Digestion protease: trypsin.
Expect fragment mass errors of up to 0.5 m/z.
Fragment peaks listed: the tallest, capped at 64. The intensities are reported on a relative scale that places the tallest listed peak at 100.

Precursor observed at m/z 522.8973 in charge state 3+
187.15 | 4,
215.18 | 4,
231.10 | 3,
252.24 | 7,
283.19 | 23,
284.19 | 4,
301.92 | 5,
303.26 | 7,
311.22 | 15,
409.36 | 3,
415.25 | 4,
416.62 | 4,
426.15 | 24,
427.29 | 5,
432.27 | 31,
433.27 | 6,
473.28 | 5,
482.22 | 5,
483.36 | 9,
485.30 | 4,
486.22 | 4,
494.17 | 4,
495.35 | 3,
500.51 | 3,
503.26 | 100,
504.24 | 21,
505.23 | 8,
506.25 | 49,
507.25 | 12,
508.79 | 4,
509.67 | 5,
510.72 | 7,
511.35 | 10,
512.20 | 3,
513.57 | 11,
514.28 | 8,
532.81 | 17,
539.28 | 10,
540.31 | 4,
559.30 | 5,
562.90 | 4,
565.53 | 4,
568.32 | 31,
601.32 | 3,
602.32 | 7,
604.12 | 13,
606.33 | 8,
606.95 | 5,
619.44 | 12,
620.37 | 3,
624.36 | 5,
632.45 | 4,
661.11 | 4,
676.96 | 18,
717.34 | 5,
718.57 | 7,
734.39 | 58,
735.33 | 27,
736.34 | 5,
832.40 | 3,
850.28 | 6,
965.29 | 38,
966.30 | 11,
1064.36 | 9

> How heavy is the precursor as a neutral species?
M = (m/z − 1.00728) × 3 = 1565.670 Da.

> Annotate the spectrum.
a2 187.15
b2 215.18
y4++ 252.24
y2 303.26
b7++ 426.15
y3 432.27
y3 13C 433.27
y8++ 482.22
b8++ 483.36
y4-H2O 485.30
y4 503.26
y4 13C 504.24
b9++ 532.81
b10++ 568.32
y5 602.32
b5 604.12
y11++ 676.96
y6 717.34
y7 832.40
b7 850.28
b8 965.29
b8 13C 966.30
b9 1064.36

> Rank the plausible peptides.
TIEEMMDDVAEQR (confidence 99%)